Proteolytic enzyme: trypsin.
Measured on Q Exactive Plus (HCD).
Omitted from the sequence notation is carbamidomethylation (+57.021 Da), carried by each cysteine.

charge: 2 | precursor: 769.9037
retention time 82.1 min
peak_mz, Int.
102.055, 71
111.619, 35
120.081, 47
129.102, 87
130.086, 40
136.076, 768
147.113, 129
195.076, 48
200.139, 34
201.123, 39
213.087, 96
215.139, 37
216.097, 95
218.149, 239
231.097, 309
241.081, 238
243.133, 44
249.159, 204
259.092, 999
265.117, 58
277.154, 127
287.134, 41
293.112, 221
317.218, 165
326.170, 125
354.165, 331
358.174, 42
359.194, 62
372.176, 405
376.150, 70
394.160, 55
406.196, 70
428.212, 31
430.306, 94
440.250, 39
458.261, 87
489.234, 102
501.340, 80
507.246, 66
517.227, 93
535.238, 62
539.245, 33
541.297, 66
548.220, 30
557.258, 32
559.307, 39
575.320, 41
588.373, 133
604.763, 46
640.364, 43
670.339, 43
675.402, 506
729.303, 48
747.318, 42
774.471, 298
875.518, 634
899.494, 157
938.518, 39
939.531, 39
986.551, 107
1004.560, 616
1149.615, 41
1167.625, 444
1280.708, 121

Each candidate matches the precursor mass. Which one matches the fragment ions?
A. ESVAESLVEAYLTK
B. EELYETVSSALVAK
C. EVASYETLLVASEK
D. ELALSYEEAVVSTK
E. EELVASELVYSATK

Chosen: B (EELYETVSSALVAK). b and y ions that find a matching peak: 1 for A, 15 for B, 1 for C, 2 for D and 5 for E.

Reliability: 0.99
Peaks accounted for: [(147.11, "y1"), (218.15, "y2"), (317.22, "y3"), (430.31, "y4"), (501.34, "y5"), (588.37, "y6"), (675.40, "y7"), (774.47, "y8"), (875.52, "y9"), (1004.56, "y10"), (1167.63, "y11"), (1280.71, "y12"), (259.09, "b2"), (372.18, "b3"), (535.24, "b4"), (129.10, "y1-18"), (130.09, "y1-17"), (200.14, "y2-18"), (201.12, "y2-17"), (986.55, "y10-18"), (1149.62, "y11-18"), (241.08, "b2-18"), (354.17, "b3-18"), (517.23, "b4-18"), (747.32, "b6-18"), (102.06, "a1"), (231.10, "a2"), (507.25, "a4"), (215.14, "internal-EL-28"), (243.13, "internal-EL"), (249.16, "internal-LY-28"), (265.12, "internal-YE-28"), (277.15, "internal-LY"), (293.11, "internal-YE"), (359.19, "internal-SSAL"), (376.15, "internal-YET-18"), (394.16, "internal-YET"), (406.20, "internal-ELY"), (136.08, "immonium Y")]